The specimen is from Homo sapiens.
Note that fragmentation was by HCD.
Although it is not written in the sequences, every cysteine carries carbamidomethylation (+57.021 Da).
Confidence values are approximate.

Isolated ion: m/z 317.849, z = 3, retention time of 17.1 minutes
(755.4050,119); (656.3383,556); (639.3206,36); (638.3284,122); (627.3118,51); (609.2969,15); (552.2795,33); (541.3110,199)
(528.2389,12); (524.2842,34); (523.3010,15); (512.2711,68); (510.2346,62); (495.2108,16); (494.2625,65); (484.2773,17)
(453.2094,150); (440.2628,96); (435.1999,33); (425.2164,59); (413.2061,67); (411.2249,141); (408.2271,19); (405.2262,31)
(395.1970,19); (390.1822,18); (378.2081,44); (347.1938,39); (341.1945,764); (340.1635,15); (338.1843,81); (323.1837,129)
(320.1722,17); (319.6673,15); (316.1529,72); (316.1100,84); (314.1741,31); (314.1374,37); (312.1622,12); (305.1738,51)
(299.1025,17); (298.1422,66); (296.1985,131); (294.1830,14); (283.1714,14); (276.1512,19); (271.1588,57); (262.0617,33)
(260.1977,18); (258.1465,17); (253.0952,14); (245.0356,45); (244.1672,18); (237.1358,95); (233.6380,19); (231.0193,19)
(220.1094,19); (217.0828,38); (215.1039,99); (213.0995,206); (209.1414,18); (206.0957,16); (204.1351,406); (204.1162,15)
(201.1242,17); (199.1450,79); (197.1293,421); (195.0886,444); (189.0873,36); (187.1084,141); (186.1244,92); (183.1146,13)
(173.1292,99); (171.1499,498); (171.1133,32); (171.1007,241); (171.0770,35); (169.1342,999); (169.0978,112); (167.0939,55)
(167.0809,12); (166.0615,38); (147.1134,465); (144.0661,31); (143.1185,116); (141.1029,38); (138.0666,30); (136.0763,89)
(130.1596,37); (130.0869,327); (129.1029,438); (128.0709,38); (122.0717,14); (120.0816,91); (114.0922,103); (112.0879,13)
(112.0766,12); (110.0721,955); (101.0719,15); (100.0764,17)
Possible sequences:
#1 PVVDTVHGK (99%)
PTMs: none
Chemical formula: C42H70N12O13
Backbone bonds with an ion: 7 of 8
From protein: Liver carboxylesterase 1 (CES1, P23141)
Location: 24-32
Measured neutral mass: 950.525 Da
Order not fixed by the main ion series: P1-V2
Identified fragments:
110.0721 → imm. H
129.1029 → y1-H2O
130.0869 → y1-NH3
147.1134 → y1
167.0939 → int(HG-CO)
169.1342 → a2
171.1007 → y3++
171.1499 → int(VV-CO)
173.1292 → int(TV-CO)
183.1146 → int(TV-H2O)
186.1244 → y2-H2O
187.1084 → y2-NH3
189.0873 → int(DT-CO)
195.0886 → int(HG)
197.1293 → b2
199.1450 → int(VV)
201.1242 → int(TV)
204.1351 → y2
209.1414 → int(VH-CO)
215.1039 → int(VD)
217.0828 → int(DT)
237.1358 → int(VH)
271.1588 → y5++
296.1985 → b3
298.1422 → int(VDT-H2O)
314.1741 → int(VVD)
316.1529 → int(VDT)
319.6673 → y6-H2O++
320.1722 → int(TVH-H2O)
323.1837 → y3-H2O
338.1843 → int(TVH)
341.1945 → y3
378.2081 → y7++
411.2249 → b4
440.2628 → y4
453.2094 → int(DTVH)
484.2773 → a5
494.2625 → b5-H2O
512.2711 → b5
523.3010 → y5-H2O
524.2842 → y5-NH3
541.3110 → y5
638.3284 → y6-H2O
656.3383 → y6
755.4050 → y7